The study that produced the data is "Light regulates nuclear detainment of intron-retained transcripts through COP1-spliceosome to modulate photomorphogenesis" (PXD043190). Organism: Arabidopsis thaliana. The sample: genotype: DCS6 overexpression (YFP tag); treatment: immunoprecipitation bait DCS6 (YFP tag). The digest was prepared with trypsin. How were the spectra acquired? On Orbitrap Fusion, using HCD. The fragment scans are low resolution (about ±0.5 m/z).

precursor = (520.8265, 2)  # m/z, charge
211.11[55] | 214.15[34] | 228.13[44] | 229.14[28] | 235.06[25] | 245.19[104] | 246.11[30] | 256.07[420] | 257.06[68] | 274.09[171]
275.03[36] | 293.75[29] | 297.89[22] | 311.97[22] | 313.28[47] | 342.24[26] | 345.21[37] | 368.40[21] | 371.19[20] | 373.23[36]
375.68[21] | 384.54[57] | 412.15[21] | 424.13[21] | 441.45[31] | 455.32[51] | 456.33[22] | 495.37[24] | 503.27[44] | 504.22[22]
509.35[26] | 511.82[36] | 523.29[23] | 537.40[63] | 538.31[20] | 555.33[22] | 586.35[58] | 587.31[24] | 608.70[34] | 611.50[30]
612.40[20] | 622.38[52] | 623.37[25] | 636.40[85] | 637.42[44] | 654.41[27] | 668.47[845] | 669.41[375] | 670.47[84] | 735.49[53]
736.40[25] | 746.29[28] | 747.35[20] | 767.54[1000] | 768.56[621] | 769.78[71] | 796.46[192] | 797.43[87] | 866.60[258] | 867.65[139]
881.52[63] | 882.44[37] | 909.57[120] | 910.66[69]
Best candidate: SSVVGRPILL
Conf.: confident
Alternative assignments: n/a
Modifications: none | Molecular formula: C47H85N13O13 | Calculated monoisotopic mass: 1039.6390 Da | Error: -0.5 ppm | Matched intensity: 74% | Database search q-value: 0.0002 | Cleavage: one end was not made by the enzyme | Residues whose order the peaks leave open: P7-I8
Matched peaks: y2 at 245.19, b3-H2O at 256.07, b3 at 274.09, a4 at 345.21, b4 at 373.23, b5-H2O at 412.15, y4 at 455.32, b6 at 586.35, b6 iso1 at 587.31, y5 at 611.50, y6 at 668.47, y6 iso1 at 669.41, y7 at 767.54, y7 iso1 at 768.56, b8 at 796.46, b8 iso1 at 797.43, y8 at 866.60, y8 iso1 at 867.65, b9 at 909.57, b9 iso1 at 910.66